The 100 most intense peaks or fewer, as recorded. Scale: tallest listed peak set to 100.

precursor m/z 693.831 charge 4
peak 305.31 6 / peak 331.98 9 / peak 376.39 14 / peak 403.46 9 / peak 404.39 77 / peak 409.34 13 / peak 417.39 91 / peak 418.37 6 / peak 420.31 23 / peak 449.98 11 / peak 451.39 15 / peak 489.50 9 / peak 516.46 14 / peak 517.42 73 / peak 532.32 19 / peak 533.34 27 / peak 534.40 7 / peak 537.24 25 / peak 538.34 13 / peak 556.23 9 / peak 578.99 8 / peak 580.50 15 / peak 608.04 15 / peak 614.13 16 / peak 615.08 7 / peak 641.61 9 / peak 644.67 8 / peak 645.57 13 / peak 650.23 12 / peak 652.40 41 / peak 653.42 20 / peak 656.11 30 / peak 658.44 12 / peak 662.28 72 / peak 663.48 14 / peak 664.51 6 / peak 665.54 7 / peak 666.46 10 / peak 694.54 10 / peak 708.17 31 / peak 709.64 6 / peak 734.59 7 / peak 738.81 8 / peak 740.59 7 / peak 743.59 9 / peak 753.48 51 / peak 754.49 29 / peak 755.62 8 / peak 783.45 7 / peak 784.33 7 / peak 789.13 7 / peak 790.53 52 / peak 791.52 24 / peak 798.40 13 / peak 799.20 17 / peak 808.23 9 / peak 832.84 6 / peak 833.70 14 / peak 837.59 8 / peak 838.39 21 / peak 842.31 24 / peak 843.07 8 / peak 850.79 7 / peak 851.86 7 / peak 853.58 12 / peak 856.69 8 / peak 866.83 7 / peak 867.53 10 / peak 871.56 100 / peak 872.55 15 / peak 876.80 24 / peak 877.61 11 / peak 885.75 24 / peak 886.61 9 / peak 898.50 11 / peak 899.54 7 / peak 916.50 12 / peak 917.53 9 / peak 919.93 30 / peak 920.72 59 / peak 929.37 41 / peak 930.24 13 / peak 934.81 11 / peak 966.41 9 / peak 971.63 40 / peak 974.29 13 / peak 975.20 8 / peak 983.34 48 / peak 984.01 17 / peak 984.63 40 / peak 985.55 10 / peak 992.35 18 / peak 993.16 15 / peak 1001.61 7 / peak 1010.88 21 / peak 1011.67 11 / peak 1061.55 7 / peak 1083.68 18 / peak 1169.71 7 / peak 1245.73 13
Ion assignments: b4 790.53, y6 753.48, b13²⁺ 929.37, y5 652.40, b6 984.63, y6 M+1 754.49, b2 533.34, b11²⁺ 842.31, b4 M+1 791.52, b12²⁺ 885.75, b1 420.31, b14²⁺ 1010.88, y5 M+1 653.42, y16²⁺ 992.35, b10²⁺ 798.40, y3 409.34, y7 916.50, y7-H2O 898.50, y7 M+1 917.53, b2 M+1 534.40, b14-H2O²⁺ 1001.61
Peptide: (itraq8)-DLEQPPYRYESSSYTDQFSR
Confidence in the match: 0.99
Runners-up: n/a
Molecular formula: C115[13C]7H178N31[15N]O42
Matched intensity: 27%
Backbone bonds with an ion: 11 of 19
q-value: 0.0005
From protein: Tight junction protein ZO-1 (Tjp1, A0A0G2K2P5)
Neutral mass: 2771.295 Da
Order not shown by the fragments: E3-Q4, Y7-E10, D16-Q17, F18-R20

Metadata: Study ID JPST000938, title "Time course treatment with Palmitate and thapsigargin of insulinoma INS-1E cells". Organism of origin: Rattus rattus. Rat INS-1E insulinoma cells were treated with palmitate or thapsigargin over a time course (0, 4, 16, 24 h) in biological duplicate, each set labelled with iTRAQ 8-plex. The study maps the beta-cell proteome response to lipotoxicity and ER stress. Conditions of this sample: material: INS-1E insulinoma cells; strain: INS-1E. Protein digestion was performed with trypsin. For these measurements the instrument was LTQ Orbitrap Velos and fragmentation was done by CID. Fragment tolerance: 0.5 m/z.